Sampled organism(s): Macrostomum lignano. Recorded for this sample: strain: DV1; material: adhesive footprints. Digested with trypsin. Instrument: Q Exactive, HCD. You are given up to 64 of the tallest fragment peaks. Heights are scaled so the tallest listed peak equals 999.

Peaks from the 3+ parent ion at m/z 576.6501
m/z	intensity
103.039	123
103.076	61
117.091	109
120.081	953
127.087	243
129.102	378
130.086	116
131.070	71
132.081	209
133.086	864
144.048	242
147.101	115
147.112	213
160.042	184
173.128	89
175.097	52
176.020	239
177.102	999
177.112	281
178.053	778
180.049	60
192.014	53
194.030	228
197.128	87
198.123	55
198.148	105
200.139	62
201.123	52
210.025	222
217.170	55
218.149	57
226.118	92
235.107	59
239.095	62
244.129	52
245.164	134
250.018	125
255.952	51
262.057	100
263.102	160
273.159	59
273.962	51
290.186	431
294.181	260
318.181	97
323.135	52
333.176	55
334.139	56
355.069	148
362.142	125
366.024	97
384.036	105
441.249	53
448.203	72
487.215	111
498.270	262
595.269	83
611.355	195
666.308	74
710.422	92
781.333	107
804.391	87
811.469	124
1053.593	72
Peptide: [Carbamidomethyl]-FINDKEITVIGFFK 70%; alternatively anything else 30%
Measured neutral mass: 1726.928 Da
Fragment matches: 120.081 -> F immonium; 129.102 -> y1-H2O; 130.086 -> y1-NH3; 147.112 -> y1; 177.102 -> a1; 290.186 -> a2; 294.181 -> y2; 318.181 -> b2; 441.249 -> y3; 487.215 -> int(NDKE); 498.270 -> y4; 611.355 -> y5; 710.422 -> y6; 804.391 -> b6; 811.469 -> y7; 1053.593 -> y9